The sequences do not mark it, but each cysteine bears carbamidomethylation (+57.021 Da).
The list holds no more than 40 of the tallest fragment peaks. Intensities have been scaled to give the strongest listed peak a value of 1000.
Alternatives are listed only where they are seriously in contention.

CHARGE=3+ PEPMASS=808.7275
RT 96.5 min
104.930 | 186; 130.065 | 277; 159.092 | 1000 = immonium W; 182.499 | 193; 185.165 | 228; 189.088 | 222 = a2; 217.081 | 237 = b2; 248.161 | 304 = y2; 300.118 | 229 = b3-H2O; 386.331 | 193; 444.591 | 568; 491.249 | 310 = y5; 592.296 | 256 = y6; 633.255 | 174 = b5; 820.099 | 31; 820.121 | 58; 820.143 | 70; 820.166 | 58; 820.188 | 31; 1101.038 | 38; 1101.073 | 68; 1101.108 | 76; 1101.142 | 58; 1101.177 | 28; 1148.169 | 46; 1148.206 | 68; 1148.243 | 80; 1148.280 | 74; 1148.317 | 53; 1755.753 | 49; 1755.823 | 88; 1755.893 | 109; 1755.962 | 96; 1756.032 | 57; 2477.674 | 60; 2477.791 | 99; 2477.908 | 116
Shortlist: {"DTTEWVELVTSGWNTLTGADTK": "60%"}
Observed mass: 2423.161 Da

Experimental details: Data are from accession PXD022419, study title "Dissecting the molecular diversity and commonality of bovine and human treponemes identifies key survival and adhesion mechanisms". Experimental condition: material: cell pellet. The sample was digested using trypsin. Source instrument: Q Exactive.